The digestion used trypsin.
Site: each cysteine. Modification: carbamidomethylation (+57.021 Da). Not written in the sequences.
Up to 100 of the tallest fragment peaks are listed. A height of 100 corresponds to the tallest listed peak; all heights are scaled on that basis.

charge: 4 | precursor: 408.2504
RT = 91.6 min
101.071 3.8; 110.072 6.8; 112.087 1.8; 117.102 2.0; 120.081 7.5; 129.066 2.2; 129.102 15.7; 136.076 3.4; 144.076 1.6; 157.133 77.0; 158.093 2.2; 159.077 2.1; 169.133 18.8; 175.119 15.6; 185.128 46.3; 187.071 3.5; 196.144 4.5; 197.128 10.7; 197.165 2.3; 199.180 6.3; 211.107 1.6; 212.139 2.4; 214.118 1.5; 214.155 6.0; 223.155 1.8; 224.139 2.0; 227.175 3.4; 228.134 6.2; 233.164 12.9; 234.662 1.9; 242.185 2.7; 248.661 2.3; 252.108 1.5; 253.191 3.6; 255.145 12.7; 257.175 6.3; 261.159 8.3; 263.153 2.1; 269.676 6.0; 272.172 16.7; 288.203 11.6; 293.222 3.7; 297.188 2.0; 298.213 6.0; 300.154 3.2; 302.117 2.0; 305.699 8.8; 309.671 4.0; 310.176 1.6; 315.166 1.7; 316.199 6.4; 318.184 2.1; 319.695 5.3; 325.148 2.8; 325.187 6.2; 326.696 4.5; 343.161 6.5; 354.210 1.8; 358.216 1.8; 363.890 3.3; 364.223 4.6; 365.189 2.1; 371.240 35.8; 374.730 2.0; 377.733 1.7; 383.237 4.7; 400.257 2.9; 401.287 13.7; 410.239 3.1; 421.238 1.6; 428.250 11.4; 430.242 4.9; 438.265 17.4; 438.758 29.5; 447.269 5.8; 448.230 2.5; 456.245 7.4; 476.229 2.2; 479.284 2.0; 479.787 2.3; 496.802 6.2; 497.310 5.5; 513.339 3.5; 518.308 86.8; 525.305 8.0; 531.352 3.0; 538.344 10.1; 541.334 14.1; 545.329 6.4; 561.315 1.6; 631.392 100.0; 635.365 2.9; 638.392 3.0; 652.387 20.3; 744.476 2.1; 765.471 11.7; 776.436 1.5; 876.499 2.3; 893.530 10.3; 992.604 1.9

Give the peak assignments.
175.119 = y1+, 288.203 = y2+, 401.287 = y3+, 538.344 = y4+, 269.676 = y4++, 652.387 = y5+, 326.696 = y5++, 765.471 = y6+, 383.237 = y6++, 893.530 = y7+, 447.269 = y7++, 992.604 = y8+, 496.802 = y8++, 545.329 = y9++, 363.890 = y9+++, 242.185 = b2+, 428.250 = b4+, 541.334 = b5+, 638.392 = b6+, 319.695 = b6++, 158.093 = y1-NH3+, 261.159 = y4-NH3++, 635.365 = y5-NH3+, 318.184 = y5-NH3++, 374.730 = y6-NH3++, 876.499 = y7-NH3+, 438.758 = y7-NH3++, 410.239 = b4-H2O+, 400.257 = a4+, 513.339 = a5+, 300.154 = internal GEL, 315.166 = internal KGE, 325.187 = internal PVQ, 101.071 = immonium Q, 110.072 = immonium H, 112.087 = immonium R-NH3

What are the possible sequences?
LKGELPVQINHILR (prob. 99%)

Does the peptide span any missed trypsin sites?
1, on the C-terminal side of K2.